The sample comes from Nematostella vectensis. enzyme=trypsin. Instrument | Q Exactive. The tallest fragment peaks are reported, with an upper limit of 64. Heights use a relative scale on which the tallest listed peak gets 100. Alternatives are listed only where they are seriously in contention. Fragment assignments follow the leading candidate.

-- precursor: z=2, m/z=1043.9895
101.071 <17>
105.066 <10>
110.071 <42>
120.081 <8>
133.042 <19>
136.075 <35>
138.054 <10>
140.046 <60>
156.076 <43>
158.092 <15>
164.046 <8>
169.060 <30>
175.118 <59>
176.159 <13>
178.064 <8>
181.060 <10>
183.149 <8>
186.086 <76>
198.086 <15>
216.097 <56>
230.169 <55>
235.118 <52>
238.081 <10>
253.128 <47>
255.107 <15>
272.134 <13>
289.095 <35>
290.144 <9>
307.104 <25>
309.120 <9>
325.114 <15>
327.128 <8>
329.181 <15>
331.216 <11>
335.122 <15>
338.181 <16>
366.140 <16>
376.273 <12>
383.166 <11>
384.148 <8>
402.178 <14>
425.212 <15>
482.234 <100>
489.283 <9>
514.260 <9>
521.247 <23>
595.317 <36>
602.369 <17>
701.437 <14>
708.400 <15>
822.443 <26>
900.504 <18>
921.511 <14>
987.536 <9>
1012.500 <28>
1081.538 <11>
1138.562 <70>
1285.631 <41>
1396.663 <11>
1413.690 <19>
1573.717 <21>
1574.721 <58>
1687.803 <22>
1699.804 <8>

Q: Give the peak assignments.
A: y1 +R = 175.12 | y2 +Y = 338.18 | y3 +S = 425.21 | y4 +G = 482.23 | y5 +I = 595.32 | y6 +L = 708.40 | y7 +N = 822.44 | y8 +V = 921.51 | y9 +C[+57.0215] = 1081.54 | y10 +G = 1138.56 | y11 +F = 1285.63 | y12 +Q = 1413.69 | y13 +C[+57.0215] = 1573.72 | b2 +GQ = 186.09 | b5 +SQL = 514.26 | y12-NH3 = 1396.66 | b2-NH3 = 169.06 | b3-H2O = 255.11 | b4-H2O = 383.17 | b4-NH3 = 384.15 | a2 = 158.09 | int(QS-H2O) = 198.09 | int(QS) = 216.10 | int(C[+57.0215]Q) = 289.10 | int(SQL) = 329.18 | int(QLC[+57.0215]) = 402.18 | imm Q = 101.07 | imm F = 120.08 | imm C(cam) = 133.04 | imm Y = 136.08

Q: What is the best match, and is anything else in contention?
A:
* GQSQLC[+57.0215]QFGC[+57.0215]VNLIGSYR - secure, 99%

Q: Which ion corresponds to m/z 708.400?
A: Identity of m/z 708.400: y6 - the last 6 residues (LIGSYR), charge 1+.

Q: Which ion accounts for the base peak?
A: m/z 482.234, ion y4, the last 4 residues (GSYR), charge 1+.

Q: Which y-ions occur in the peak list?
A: y1, y2, y3, y4, y5, y6, y7, y8, y9, y10, y11, y12 and y13.